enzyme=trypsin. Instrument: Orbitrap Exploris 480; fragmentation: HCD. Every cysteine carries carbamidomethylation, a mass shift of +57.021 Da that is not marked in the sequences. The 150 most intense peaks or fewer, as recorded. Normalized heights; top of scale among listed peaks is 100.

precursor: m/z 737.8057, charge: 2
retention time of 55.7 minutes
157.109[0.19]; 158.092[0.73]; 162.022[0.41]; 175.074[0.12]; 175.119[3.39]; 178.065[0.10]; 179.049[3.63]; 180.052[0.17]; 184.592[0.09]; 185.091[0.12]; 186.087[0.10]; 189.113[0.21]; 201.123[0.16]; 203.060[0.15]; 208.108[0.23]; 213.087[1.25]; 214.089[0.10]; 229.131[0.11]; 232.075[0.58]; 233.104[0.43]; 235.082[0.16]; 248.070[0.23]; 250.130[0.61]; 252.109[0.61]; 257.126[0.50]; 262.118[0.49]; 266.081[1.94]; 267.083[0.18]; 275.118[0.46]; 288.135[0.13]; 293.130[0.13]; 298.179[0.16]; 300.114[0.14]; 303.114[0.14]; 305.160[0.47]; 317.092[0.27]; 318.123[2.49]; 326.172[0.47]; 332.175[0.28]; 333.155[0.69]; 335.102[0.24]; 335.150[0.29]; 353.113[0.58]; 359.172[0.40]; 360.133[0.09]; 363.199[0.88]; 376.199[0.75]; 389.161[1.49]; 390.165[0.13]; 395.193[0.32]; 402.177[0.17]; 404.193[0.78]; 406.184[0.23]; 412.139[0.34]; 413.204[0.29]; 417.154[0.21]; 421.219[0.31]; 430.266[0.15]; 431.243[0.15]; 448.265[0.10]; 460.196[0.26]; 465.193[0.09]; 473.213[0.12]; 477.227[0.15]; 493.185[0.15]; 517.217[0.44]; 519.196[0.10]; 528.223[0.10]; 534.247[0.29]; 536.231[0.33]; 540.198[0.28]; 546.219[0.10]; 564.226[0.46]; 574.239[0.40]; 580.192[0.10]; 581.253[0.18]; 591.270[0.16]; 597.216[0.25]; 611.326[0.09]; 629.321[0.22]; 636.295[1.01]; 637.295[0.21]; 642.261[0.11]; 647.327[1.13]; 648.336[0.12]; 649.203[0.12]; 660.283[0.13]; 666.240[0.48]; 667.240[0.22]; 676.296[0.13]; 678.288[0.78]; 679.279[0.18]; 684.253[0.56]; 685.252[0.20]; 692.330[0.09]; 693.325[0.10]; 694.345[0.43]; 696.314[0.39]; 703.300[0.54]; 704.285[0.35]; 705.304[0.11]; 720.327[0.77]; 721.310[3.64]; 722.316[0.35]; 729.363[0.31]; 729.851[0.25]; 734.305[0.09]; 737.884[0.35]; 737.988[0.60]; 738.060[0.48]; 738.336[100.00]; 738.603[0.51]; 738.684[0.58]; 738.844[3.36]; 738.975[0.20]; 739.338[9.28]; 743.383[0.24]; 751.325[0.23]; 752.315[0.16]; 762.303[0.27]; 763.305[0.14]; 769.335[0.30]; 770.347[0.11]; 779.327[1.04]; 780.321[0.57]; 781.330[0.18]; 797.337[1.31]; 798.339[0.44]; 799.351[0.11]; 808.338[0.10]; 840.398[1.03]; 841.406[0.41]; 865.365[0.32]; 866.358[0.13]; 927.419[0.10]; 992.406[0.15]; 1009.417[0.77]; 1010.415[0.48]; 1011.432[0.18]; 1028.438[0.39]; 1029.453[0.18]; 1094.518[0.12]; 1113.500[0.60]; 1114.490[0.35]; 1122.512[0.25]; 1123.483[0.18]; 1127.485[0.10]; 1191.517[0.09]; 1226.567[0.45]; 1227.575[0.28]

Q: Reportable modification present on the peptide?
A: No modification to report.

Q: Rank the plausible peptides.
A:
1. NHCQGSLPDISSC | 99%

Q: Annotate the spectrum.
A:
ion	m/z
y1	179.049
y1 isotope	180.052
b2-17	235.082
y2-18	248.070
b2	252.109
y2	266.081
y2 isotope	267.083
int. SLP	298.179
int. LPD	326.172
y3-18	335.102
y3	353.113
b3	412.139
int. SLPD	413.204
b4	540.198
b5-17	580.192
b5	597.216
b6-18	666.240
b6-18 isotope	667.240
b6	684.253
b6 isotope	685.252
b7-18	779.327
b7	797.337
b7 isotope	798.339
b9	1009.417
b9 isotope	1010.415
b11-18	1191.517

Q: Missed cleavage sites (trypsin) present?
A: No.

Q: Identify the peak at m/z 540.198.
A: The ion observed at m/z 540.198 is b4. It represents the first 4 residues (NHCQ), charge 1+.